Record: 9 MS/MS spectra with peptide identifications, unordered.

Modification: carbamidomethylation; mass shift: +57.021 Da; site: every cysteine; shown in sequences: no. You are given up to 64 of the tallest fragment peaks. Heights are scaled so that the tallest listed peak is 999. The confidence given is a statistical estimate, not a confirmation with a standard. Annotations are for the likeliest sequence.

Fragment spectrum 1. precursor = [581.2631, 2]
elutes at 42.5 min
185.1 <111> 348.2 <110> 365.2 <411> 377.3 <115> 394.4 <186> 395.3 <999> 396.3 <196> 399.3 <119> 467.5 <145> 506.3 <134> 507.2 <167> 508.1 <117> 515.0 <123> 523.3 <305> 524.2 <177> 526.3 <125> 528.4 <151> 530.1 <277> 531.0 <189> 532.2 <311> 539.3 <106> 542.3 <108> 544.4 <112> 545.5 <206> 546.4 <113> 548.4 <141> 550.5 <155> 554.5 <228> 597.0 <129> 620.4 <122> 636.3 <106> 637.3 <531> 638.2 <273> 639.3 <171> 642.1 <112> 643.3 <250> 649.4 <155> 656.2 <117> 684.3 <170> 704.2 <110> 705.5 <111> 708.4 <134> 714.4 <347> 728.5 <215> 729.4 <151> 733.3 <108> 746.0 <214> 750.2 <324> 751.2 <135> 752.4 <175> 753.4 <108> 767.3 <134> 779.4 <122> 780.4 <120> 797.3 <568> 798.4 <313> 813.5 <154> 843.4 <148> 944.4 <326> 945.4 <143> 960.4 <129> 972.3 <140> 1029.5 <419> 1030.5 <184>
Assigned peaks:
| m/z | ion |
|---|---|
| 185.1 | y1 +R[Label:13C(6)15N(4)] |
| 395.3 | y3 +PI |
| 523.3 | y4 +Q |
| 637.3 | y5 +N |
| 797.3 | y6 +C |
| 399.3 | y6^2 |
| 944.4 | y7 +F |
| 365.2 | b3 +CGF |
| 767.3 | b6 +CNQ |
| 377.3 | y3-18 |
| 506.3 | y4-17 |
| 620.4 | y5-17 |
| 507.2 | b4-18 |
| 750.2 | b6-17 |
| 960.4 | b8-17 |
| 396.3 | y3 iso1 |
| 638.2 | y5 iso1 |
| 751.2 | b6-17 iso1 |
| 798.4 | y6 iso1 |
| 945.4 | y7 iso1 |
Proposed peptides:
1. CGFCNQPIR[Label:13C(6)15N(4)] [99%]
Theoretical neutral mass: 1160.5095 Da
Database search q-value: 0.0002
Order not fixed by the main ion series: C1-G2, P7-I8

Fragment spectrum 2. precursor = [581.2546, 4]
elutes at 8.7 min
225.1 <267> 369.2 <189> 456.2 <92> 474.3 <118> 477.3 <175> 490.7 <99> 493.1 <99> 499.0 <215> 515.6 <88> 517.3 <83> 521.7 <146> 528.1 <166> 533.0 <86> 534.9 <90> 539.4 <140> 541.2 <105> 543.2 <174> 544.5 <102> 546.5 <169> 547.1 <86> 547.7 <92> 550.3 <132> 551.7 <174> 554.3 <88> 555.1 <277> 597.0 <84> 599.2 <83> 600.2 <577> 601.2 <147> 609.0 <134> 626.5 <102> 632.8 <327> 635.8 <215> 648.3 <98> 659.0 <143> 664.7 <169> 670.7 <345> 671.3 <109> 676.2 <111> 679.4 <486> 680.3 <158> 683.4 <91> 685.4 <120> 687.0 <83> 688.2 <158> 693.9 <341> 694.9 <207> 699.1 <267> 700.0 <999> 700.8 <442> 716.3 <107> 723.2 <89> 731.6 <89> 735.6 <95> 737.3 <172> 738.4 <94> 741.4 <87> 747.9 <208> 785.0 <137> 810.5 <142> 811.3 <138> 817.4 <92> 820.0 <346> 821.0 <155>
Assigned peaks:
| m/z | ion |
|---|---|
| 369.2 | y3 +SPR[Label:13C(6)15N(4)] |
| 456.2 | y4 +S |
| 543.2 | y5 +S |
| 600.2 | y6 +G |
| 737.3 | y7 +H |
| 635.8 | y12^2 |
| 679.4 | y13^2 +S |
| 747.9 | y14^2 +H |
| 820.0 | y16^2 +GS |
| 632.8 | y19^3 +ASV |
| 700.0 | y21^3 +SD |
| 225.1 | b2 +SH |
| 685.4 | b14^2 |
| 723.2 | b8-18 |
| 601.2 | y6 iso1 |
| 738.4 | y7 iso1 |
Proposed peptides:
1. SHSDASVGSHSSTESEHGSSSPR[Label:13C(6)15N(4)] [99%]
Theoretical neutral mass: 2320.9780 Da
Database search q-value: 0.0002
Order not fixed by the main ion series: S1-H2, S3-D4, A5-V7, G8-S9, S12-E14, S15-E16, S21-R23

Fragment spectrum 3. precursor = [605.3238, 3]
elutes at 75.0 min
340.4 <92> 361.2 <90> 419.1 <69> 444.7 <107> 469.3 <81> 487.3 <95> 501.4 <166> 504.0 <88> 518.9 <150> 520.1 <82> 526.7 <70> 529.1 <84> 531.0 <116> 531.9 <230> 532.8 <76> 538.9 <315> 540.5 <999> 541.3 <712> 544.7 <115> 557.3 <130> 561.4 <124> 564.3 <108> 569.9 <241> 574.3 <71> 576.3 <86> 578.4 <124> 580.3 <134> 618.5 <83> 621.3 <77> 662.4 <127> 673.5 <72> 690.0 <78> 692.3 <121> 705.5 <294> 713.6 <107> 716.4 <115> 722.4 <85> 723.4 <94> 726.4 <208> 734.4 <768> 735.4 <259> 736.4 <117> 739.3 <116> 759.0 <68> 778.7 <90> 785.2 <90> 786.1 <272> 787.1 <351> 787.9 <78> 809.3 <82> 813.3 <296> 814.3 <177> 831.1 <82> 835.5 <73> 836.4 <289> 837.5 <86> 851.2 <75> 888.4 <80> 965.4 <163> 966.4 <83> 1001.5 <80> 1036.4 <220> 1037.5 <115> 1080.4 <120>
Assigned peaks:
| m/z | ion |
|---|---|
| 340.4 | y3 +GQK[Label:13C(6)15N(2)] |
| 469.3 | y4 +E |
| 726.4 | y6 +EQ |
| 813.3 | y7 +S |
| 1080.4 | y10 +PGL |
| 540.5 | y10^2 |
| 621.3 | b6 |
| 734.4 | b7 +L |
| 888.4 | b9 +PG |
| 444.7 | b9^2 |
| 1001.5 | b10 +L |
| 501.4 | b10^2 |
| 544.7 | b11^2 +S |
| 673.5 | b13^2 +EQ |
| 580.3 | y5-17 |
| 716.4 | b7-18 |
| 735.4 | b7 iso1 |
| 814.3 | y7 iso1 |
Proposed peptides:
1. TPLTHALPGLSEQEGQK[Label:13C(6)15N(2)] [99%]
Theoretical neutral mass: 1812.9461 Da
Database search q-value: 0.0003
Order not fixed by the main ion series: T1-A6, P8-G9, E12-Q13, G15-K17

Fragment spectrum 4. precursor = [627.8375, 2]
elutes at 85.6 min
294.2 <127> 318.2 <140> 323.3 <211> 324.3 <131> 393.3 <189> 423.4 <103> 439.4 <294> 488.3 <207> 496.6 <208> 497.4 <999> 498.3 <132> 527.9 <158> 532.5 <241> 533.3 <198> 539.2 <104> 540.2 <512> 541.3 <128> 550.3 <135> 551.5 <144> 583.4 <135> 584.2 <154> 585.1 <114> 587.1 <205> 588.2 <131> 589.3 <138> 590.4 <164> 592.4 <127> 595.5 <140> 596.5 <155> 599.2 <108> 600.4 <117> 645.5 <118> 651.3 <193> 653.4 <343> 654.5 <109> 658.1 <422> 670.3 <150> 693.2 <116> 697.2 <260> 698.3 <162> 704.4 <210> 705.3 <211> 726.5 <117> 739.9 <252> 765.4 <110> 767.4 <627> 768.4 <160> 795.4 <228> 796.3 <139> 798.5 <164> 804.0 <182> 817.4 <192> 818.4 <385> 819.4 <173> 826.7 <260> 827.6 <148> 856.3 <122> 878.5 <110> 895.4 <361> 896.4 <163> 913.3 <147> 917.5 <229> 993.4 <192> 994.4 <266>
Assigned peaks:
| m/z | ion |
|---|---|
| 294.2 | y2 +LR[Label:13C(6)] |
| 393.3 | y3 +V |
| 540.2 | y4 +M[Oxidation] |
| 653.4 | y5 +L |
| 767.4 | y6 +N |
| 895.4 | y7 +Q |
| 994.4 | y8 +V |
| 488.3 | b4 |
| 584.2 | b5-18 |
| 697.2 | b6-18 |
| 541.3 | y4 iso1 |
| 654.5 | y5 iso1 |
| 768.4 | y6 iso1 |
| 896.4 | y7 iso1 |
Proposed peptides:
1. EMVQNLM[Oxidation]VLR[Label:13C(6)] [99%]
Theoretical neutral mass: 1253.6567 Da
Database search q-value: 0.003
Order not fixed by the main ion series: E1-M2, L9-R10

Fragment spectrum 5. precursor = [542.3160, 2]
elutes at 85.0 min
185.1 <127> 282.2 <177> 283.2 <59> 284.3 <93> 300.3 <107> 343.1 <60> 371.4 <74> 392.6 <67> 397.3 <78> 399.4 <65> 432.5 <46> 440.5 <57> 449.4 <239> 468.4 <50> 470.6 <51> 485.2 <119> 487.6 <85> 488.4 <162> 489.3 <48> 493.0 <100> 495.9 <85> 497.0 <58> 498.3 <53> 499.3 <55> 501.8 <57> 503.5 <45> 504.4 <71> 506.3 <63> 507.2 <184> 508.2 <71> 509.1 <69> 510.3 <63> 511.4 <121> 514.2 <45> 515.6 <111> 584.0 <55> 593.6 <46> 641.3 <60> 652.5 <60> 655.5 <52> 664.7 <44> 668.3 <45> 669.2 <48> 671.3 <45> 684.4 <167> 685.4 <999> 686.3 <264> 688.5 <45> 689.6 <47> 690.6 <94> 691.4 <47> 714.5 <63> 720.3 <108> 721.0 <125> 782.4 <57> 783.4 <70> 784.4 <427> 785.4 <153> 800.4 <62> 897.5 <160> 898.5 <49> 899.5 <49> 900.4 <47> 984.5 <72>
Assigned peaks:
| m/z | ion |
|---|---|
| 185.1 | y1 +R[Label:13C(6)15N(4)] |
| 284.3 | y2 +V |
| 397.3 | y3 +I |
| 685.4 | y5 +CQ |
| 784.4 | y6 +V |
| 897.5 | y7 +L |
| 449.4 | y7^2 |
| 984.5 | y8 +S |
| 493.0 | y8^2 |
| 300.3 | b3 +VSL |
| 399.4 | b4 +V |
| 800.4 | b7 +CQI |
| 899.5 | b8 +V |
| 668.3 | y5-17 |
| 282.2 | b3-18 |
| 782.4 | b7-18 |
| 783.4 | b7-17 |
| 686.3 | y5 iso1 |
| 785.4 | y6 iso1 |
| 898.5 | y7 iso1 |
Proposed peptides:
1. VSLVCQIVR[Label:13C(6)15N(4)] [99%]
Theoretical neutral mass: 1082.6146 Da
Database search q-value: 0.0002
Order not fixed by the main ion series: C5-Q6

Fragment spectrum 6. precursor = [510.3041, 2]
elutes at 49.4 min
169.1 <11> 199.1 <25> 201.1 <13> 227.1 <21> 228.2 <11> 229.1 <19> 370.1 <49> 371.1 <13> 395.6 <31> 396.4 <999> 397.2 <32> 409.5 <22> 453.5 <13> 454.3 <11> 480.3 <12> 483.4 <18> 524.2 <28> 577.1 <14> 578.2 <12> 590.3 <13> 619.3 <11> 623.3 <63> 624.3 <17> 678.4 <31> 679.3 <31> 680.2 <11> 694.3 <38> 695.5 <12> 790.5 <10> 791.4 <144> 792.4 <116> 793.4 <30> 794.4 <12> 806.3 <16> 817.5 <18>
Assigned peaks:
| m/z | ion |
|---|---|
| 524.2 | y4 |
| 623.3 | y5 +V |
| 694.3 | y6 +A |
| 791.4 | y7 +P |
| 396.4 | y3 or y7^2 |
Proposed peptides:
1. LDPAVQQLK[Label:13C(6)15N(2)] [99%]
Theoretical neutral mass: 1018.5902 Da
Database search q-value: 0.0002
Order not fixed by the main ion series: L1-D2, Q6-K9

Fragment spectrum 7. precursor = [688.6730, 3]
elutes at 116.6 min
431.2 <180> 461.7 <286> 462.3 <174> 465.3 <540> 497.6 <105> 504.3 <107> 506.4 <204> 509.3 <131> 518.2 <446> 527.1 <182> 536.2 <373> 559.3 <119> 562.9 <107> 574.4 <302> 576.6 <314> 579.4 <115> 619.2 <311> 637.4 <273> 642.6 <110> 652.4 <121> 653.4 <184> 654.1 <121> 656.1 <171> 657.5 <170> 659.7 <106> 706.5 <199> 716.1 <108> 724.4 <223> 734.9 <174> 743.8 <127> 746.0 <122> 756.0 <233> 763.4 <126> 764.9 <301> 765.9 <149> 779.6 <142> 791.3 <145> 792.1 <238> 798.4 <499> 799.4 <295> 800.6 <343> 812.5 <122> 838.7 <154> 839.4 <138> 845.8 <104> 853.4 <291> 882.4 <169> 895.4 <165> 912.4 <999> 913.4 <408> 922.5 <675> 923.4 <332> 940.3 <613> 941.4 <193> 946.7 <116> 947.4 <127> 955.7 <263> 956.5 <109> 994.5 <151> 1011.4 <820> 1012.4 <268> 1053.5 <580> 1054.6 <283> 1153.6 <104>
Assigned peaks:
| m/z | ion |
|---|---|
| 465.3 | y3 +YM[Oxidation]K[Label:13C(6)15N(2)] |
| 536.2 | y4 +A |
| 798.4 | y6 +DF |
| 912.4 | y7 +N |
| 1011.4 | y8 +V |
| 506.4 | y8^2 |
| 562.9 | y9^2 +I |
| 637.4 | b5 |
| 724.4 | b6 +S |
| 853.4 | b7 +E |
| 1053.5 | b9 +SI |
| 576.6 | b10^2 +V |
| 764.9 | b13^2 +NDF |
| 800.6 | b14^2 +A |
| 882.4 | b15^2 +Y |
| 955.7 | b16^2 +M[Oxidation] |
| 895.4 | y7-17 |
| 994.5 | y8-17 |
| 922.5 | b8-18 |
| 756.0 | b13-18^2 |
| 518.2 | y4-18 or b9-18^2 |
| 799.4 | y6 iso1 |
| 913.4 | y7 iso1 |
| 923.4 | b8-18 iso1 |
| 1012.4 | y8 iso1 |
| 1054.6 | b9 iso1 |
Proposed peptides:
1. R[Label:13C(6)15N(4)]LEDLSESIVNDFAYM[Oxidation]K[Label:13C(6)15N(2)] [99%]
Theoretical neutral mass: 2063.0000 Da
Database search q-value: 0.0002
Order not fixed by the main ion series: R1-L5, D12-F13

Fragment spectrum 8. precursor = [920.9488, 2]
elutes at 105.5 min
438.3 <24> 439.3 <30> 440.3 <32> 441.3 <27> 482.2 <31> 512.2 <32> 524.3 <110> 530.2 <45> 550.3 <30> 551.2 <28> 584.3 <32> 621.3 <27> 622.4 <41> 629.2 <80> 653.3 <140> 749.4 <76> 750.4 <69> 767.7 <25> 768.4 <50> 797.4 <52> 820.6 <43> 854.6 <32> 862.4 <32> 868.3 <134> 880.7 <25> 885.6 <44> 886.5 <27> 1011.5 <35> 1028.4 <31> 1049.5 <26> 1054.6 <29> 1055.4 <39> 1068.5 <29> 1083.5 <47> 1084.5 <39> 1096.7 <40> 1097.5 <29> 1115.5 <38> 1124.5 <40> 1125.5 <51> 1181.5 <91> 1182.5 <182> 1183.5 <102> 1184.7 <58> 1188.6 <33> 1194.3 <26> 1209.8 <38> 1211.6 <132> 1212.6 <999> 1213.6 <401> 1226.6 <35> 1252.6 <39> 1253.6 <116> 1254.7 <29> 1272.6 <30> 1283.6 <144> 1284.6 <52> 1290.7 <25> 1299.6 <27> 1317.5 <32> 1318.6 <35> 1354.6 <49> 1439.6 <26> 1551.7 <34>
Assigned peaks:
| m/z | ion |
|---|---|
| 524.3 | y4 |
| 653.3 | y5 +E |
| 768.4 | y6 +D |
| 1028.4 | y8 +IF |
| 1115.5 | y9 +S |
| 1212.6 | y10 +P |
| 1283.6 | y11 +A |
| 1354.6 | y12 +A |
| 629.2 | b6 |
| 1188.6 | b11 |
| 1317.5 | b12 +E |
| 1011.5 | y8-17 |
| 1055.4 | b10-18 |
| 1299.6 | b12-18 |
| 530.2 | a5 |
| 1213.6 | y10 iso1 |
| 1284.6 | y11 iso1 |
Proposed peptides:
1. VEEEAAPSIFDEPLER[Label:13C(6)15N(4)] [99%]
Theoretical neutral mass: 1839.8766 Da
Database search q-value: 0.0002
Order not fixed by the main ion series: V1-E4, I9-F10, P13-R16

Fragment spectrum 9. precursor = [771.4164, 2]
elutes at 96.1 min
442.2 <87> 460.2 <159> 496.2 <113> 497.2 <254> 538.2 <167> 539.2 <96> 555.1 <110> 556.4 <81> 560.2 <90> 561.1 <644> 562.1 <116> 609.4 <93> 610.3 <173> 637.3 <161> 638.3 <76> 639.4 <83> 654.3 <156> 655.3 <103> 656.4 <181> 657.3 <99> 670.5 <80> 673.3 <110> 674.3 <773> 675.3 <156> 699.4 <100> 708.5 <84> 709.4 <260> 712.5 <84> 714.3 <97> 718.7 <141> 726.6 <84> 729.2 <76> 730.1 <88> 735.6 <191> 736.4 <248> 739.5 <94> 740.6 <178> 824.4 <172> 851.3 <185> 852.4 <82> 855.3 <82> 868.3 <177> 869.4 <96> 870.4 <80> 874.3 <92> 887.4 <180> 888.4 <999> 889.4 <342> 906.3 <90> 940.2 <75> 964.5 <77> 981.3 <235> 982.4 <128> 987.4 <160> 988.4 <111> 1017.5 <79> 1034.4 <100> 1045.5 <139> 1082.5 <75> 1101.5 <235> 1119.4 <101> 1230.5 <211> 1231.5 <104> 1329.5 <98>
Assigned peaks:
| m/z | ion |
|---|---|
| 460.2 | y3 +QM[Oxidation]R[Label:13C(6)15N(4)] |
| 561.1 | y4 +T |
| 674.3 | y5 +L |
| 888.4 | y7 +DV |
| 987.4 | y8 +V |
| 1101.5 | y9 +N |
| 1230.5 | y10 +E |
| 1329.5 | y11 +V |
| 555.1 | b5 |
| 654.3 | b6 +V |
| 1082.5 | b10 |
| 442.2 | y3-18 |
| 538.2 | b5-17 |
| 637.3 | b6-17 |
| 964.5 | b9-17 |
| 562.1 | y4 iso1 |
| 638.3 | b6-17 iso1 |
| 675.3 | y5 iso1 |
| 889.4 | y7 iso1 |
| 988.4 | y8 iso1 |
| 1231.5 | y10 iso1 |
Proposed peptides:
1. LVVENVDVLTQM[Oxidation]R[Label:13C(6)15N(4)] [99%]
Theoretical neutral mass: 1540.8158 Da
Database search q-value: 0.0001
Order not fixed by the main ion series: L1-V2, D7-V8, Q11-R13

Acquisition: Derived from Homo sapiens. The study identifies interaction partners of the retromer-associated sorting nexin SNX3 in human cells to understand how SNX3-retromer sorts the Wnt chaperone Wntless. GFP, GFP-SNX3 and GFP-SNX12 expressing RPE-1 cells were SILAC-labelled, immunoisolated with GFP traps, pooled and analysed together in one multiplexed LC-MS/MS dataset. Conditions of this sample: strain: RPE-1; material: cell lysate; extract: GFP nanotrap immunoprecipitation; silac channels: GFP (light), GFP-SNX3 (medium), GFP-SNX12 (heavy). For digestion, trypsin was used. MS2 spectra: CID, acquired on LTQ Orbitrap Velos. Low-resolution MS/MS; allow 0.5 m/z on fragment masses.